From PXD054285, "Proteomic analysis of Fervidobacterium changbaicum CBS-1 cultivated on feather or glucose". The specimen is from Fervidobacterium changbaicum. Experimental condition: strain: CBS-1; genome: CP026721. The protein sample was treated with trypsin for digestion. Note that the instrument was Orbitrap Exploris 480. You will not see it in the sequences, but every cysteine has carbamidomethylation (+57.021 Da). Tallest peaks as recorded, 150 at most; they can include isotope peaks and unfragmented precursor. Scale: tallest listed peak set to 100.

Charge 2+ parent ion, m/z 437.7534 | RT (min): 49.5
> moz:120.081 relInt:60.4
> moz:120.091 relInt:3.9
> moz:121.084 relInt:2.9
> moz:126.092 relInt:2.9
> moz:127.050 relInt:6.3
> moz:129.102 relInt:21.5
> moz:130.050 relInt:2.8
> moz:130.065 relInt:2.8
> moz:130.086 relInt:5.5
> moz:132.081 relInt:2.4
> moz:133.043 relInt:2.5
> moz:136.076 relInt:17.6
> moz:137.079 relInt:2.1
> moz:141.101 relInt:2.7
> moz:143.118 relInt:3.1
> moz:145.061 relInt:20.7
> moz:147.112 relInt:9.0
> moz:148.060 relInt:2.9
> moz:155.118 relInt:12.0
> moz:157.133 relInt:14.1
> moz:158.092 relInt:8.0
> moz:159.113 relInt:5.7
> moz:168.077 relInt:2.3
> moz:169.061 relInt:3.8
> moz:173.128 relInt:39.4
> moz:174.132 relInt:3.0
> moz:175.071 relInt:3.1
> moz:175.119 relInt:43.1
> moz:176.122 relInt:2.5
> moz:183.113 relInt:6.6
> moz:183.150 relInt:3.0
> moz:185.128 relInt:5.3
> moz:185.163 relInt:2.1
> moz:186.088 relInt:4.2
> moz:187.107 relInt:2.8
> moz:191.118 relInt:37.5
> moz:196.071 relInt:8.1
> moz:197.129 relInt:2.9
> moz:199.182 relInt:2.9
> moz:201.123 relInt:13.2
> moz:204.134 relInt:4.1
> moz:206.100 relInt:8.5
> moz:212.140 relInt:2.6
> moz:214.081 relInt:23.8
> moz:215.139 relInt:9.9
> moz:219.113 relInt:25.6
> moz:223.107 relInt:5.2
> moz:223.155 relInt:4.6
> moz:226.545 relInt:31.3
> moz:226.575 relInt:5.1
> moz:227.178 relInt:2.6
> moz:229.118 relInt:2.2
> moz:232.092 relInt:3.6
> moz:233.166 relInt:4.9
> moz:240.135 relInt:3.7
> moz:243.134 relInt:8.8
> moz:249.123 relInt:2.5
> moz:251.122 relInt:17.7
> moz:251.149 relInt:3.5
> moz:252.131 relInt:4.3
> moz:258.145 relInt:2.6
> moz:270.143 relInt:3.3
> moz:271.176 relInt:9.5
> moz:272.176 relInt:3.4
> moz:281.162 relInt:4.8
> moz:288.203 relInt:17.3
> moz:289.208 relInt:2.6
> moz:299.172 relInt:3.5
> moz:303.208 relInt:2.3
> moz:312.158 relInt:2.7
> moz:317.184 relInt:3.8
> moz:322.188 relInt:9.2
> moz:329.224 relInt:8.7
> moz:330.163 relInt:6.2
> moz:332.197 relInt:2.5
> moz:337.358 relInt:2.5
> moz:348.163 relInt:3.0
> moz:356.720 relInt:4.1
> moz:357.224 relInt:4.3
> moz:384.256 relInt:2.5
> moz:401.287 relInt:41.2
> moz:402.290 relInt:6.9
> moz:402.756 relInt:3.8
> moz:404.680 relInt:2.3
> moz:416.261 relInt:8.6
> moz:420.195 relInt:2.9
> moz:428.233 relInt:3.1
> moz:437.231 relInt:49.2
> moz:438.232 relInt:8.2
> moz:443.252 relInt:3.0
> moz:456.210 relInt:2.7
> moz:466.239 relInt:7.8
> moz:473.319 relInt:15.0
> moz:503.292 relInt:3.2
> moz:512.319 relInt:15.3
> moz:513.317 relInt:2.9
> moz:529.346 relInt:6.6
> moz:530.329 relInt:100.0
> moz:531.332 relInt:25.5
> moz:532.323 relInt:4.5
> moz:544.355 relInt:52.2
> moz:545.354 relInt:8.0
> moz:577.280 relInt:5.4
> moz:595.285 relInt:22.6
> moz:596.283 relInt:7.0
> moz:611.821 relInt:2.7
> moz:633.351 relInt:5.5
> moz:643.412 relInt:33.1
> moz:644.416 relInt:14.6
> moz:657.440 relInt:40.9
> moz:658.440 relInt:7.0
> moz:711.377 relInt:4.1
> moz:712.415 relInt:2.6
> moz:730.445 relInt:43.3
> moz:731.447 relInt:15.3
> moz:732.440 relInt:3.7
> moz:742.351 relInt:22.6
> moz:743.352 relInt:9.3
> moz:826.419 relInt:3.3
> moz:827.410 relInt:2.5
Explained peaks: y(1) +R (175.119), y(2) +L (288.203), y(3) +I (401.287), y(4) +E (530.329), y(5) +L (643.412), y(6) +S (730.445), b(2) +GS (145.061), b(3) +S (232.092), y(1)-17 (158.092), y(2)-17 (271.176), y(3)-17 (384.256), y(4)-18 (512.319), y(6)-18(2+) (356.720), b(2)-18 (127.050), b(3)-18 (214.081), b(5)-18 (456.210), internal SLE (330.163), internal SLEI (443.252), y(1) M+1 (176.122), y(2) M+1 (289.208), y(3) M+1 (402.290), y(4) M+1 (531.332), y(5) M+1 (644.416), y(6) M+1 (731.447)
ID: GSSLEILR
Probability correct: 99%
Modifications: none
Calculated mass: 873.4920 Da
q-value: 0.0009
From protein: PpiC domain-containing protein (CBS1_04910, A0ABX5QSI1)
Residues: 422-429
Neutral mass: 873.492 Da
Residues whose order the peaks leave open: G1-S2